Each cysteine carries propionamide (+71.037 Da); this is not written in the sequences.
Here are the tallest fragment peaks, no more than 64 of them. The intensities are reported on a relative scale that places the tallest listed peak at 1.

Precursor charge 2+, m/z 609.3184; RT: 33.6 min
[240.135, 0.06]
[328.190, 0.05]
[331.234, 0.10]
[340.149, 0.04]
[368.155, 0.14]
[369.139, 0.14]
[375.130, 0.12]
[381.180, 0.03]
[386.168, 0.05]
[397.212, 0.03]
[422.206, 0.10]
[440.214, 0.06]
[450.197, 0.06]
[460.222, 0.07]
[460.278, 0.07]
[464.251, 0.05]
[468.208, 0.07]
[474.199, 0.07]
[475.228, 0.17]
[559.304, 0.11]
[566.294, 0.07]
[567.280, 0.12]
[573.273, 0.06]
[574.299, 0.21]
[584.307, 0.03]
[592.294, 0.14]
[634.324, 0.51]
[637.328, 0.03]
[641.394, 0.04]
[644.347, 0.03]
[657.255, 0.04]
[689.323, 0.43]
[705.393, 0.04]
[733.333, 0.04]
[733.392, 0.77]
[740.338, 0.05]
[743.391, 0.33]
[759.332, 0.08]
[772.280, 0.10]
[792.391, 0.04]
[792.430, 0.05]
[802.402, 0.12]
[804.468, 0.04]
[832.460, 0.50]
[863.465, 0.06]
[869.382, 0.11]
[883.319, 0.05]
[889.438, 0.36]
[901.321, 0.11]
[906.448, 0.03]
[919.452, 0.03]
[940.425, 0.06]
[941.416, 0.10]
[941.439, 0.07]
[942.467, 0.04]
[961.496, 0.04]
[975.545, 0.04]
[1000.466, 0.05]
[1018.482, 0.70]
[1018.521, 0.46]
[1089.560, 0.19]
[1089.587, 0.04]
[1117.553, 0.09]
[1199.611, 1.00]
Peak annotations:
y3 +AIK: 331.234
y4 +E: 460.278
y5 +C: 634.324
y6 +V: 733.392
y7 +V: 832.460
y8 +E: 961.496
y9 +G: 1018.521
y10 +A: 1089.560
b4: 386.168
b6 +VV: 584.307
b4-H2O: 368.155
b4-NH3: 369.139
b5-NH3: 468.208
b6-H2O: 566.294
b6-NH3: 567.280
b7-H2O: 740.338
b8-H2O: 869.382
b9-H2O: 940.425
internal VCEA: 474.199
Call: QAGEVVCEAIK
Confidence: very high, 99%
Elemental formula: C51H88N14O18S | Explained intensity: 39% | Bonds covered: 8 of 10 | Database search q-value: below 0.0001 | Protein match: Inositol monophosphatase 1 (IMPA1, P29218) | Residues: 18-28 | Organism: Homo sapiens | Observed mass: 1216.622 Da
Probable co-eluting peptide: VVESLDVGQDR/2 at m/z 608.82, with y4 475.228, y5 574.299, y6 689.323, y7 802.402, y8 889.438, y9 1018.482, y10 1117.553

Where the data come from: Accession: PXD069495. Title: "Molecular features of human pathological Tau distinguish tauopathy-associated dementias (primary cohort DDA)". Sample species: Homo sapiens. Experimental condition: material: cerebral cortex; clinical group: Alzheimer disease; extract: sarkosyl-insoluble fraction. The digesting enzyme was trypsin. For these measurements the instrument was timsTOF Pro.